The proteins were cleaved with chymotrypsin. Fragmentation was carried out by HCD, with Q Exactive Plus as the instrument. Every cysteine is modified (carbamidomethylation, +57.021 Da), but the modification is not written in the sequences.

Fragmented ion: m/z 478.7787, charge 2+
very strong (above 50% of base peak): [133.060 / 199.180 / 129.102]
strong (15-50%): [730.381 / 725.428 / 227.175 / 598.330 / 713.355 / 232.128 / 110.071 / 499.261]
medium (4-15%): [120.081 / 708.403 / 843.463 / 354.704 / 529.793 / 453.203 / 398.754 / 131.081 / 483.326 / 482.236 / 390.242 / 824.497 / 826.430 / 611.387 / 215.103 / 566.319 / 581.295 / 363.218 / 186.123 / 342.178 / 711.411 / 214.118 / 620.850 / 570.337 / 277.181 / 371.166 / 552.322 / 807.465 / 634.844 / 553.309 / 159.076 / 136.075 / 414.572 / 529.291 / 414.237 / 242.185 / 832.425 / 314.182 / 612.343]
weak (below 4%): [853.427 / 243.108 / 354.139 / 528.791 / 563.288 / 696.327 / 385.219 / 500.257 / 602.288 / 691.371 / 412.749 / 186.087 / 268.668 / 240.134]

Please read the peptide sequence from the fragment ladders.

The precursor at m/z 478.7787, charge 2+, has a neutral mass of 955.543 Da.

y-ion series, C-terminus onward, starting at 19.018 (water plus a proton):
y1 133.060: +114.042 = N
y2 232.128: +99.068 = V
y(n) 602.288: +370.160 = a gap of unknown composition
y(n) 730.381: +128.093 = K
y(n) 843.463: +113.082 = L/I
Gap from the last y ion to MH+: 113.09 = L/I

b series, N-terminal end first, starting from the mass of a proton (1.007):
b2 227.175: +226.168 = maybe L/I + L/I
b4 483.326: +256.151 = a gap that could be K + Q
b(n) 611.387: +128.061 = a gap that could be Q, or A + G
b(n) 725.428: +114.041 = N
b(n) 824.497: +99.069 = V
Final b -> MH+ less water: 114.04 = N

Given the precursor mass, the b ion at 483.326 and the y ion at 602.288 break bonds that are 128.06 apart: Q

These singly charged ions give only part of the sequence: LLKQ<128.061>NVN. Read L as L or I.

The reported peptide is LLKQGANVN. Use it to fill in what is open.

128.061 Da is GA, whose residues add up to 128.059.
The peptide's calculated mass is 955.545 Da.

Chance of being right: 99%
Peak labels: 133.060 (y(1)), 186.087 (int QG), 199.180 (a(2)), 214.118 (y(2)-H2O), 215.103 (y(2)-NH3), 227.175 (b(2)), 232.128 (y(2)), 242.185 (int LK), 243.108 (int GAN), 314.182 (int KQG), 342.178 (int GANV), 354.704 (b(7)-NH3++), 363.218 (b(7)++), 371.166 (int QGAN), 385.219 (int KQGA), 412.749 (b(8)++), 483.326 (b(4)), 602.288 (y(6)), 611.387 (b(6)), 708.403 (b(7)-NH3), 713.355 (y(7)-NH3), 725.428 (b(7)), 730.381 (y(7)), 807.465 (b(8)-NH3), 824.497 (b(8)), 843.463 (y(8))